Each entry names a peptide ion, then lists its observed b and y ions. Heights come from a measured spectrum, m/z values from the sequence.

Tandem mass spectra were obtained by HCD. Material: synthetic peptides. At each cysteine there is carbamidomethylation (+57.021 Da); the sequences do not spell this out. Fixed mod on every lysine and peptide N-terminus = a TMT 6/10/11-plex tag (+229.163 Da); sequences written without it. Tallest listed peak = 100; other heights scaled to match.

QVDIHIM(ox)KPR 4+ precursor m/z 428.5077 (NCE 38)
175.119 6 y1
272.172 6 y2
315.218 4 y3^2+
342.874 19 y6^3+
358.229 33 b1
380.569 3 y7^3+
388.736 10 y4^2+
411.737 9 b5^2+
445.278 23 y5^2+
457.297 15 b2
468.279 2 b6^2+
513.808 10 y6^2+
570.350 1 y7^2+
572.324 100 b3
685.408 18 b4

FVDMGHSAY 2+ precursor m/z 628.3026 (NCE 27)
182.081 7 y1
253.118 1 y2
340.150 3 y3
377.239 3 b1
458.731 69 b6^2+
476.307 3 b2
477.209 7 y4
502.247 100 b7^2+
534.231 2 y5
537.766 42 b8^2+
591.334 46 b3
665.271 10 y6
722.374 11 b4
779.396 63 b5
916.455 13 b6
1003.487 1 b7

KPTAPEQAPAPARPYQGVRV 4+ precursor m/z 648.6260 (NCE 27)
294.218 22 b1^2+
428.786 22 b4^2+
605.863 11 b7^2+
624.368 100 b14^3+
641.382 22 b8^2+
655.870 22 y12^2+

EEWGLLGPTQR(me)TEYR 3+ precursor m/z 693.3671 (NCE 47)
175.119 78 y1
338.182 92 y2
359.213 57 b1
369.698 1 y5^2+
433.728 1 y6^2+
467.225 11 y3
488.255 72 b2
532.778 1 y8^2+
561.289 2 y9^2+
568.273 15 y4
617.831 1 y10^2+
674.335 28 b3
702.883 1 y12^2+
731.356 100 b4
795.923 2 y13^2+
844.440 23 b5
957.524 4 b6
1014.546 4 b7

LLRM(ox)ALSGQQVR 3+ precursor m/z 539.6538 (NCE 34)
175.119 100 y1
274.187 6 y2
306.723 55 b3^2+
337.683 3 y6^2+
343.254 19 b1
380.241 7 b4^2+
394.225 4 y7^2+
402.246 11 y3
415.760 5 b5^2+
456.338 16 b2
472.302 15 b6^2+
515.818 16 b7^2+
530.305 15 y4
544.328 11 b8^2+
587.326 47 y5
608.358 23 b9^2+
637.854 4 y11^2+
672.387 36 b10^2+
674.358 90 y6
721.921 13 b11^2+
787.442 25 y7
858.479 23 y8
1005.515 4 y9

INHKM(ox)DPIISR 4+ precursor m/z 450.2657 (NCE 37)
175.119 21 y1
262.151 12 y2
293.190 8 y5^2+
297.682 40 b3^2+
317.876 37 b4^3+
343.254 14 b1
366.888 10 b5^3+
375.235 41 y3
405.230 28 b6^3+
437.581 2 b7^3+
457.297 79 b2
476.311 15 b4^2+
488.319 18 y4
585.372 100 y5
594.356 4 b3
602.850 1 y8^2+
607.342 5 b6^2+
700.399 5 y6
847.434 2 y7

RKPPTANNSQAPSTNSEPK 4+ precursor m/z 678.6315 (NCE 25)
237.168 23 y2^2+
376.276 4 y1
452.750 1 y6^2+
473.328 100 y2
518.304 6 b10^3+
541.983 23 b11^3+
544.793 16 y8^2+
574.333 2 b12^3+
580.311 2 y9^2+
602.371 8 y3
603.344 8 b13^3+
637.027 7 b14^3+
675.041 19 b15^3+
689.403 13 y4
704.052 25 b16^3+
712.922 2 b9^2+
747.066 61 b17^3+
776.952 16 b10^2+
803.446 6 y5
812.470 67 b11^2+
904.494 14 y6
955.036 11 b14^2+
991.526 1 y7
1012.058 8 b15^2+
1055.574 4 b16^2+
1088.578 4 y8
1120.095 13 b17^2+

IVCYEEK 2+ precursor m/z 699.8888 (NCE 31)
343.254 80 b1
376.276 42 y1
442.323 32 b2
505.318 31 y2
602.353 21 b3
634.361 22 y3
797.424 18 y4
894.459 20 b5
957.455 53 y5
1023.502 11 b6
1056.523 100 y6

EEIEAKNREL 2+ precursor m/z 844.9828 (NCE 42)
359.213 88 b1
417.246 20 y3
480.295 12 y6^2+
488.255 100 b2
531.289 20 y4
544.817 12 y7^2+
579.842 9 b6^2+
601.339 48 b3
636.864 8 b7^2+
665.880 8 y9^2+
714.914 20 b8^2+
730.382 61 b4
779.435 24 b9^2+
801.419 33 b5
888.546 13 y5
959.584 58 y6
1088.626 30 y7
1201.710 32 y8
1330.753 27 y9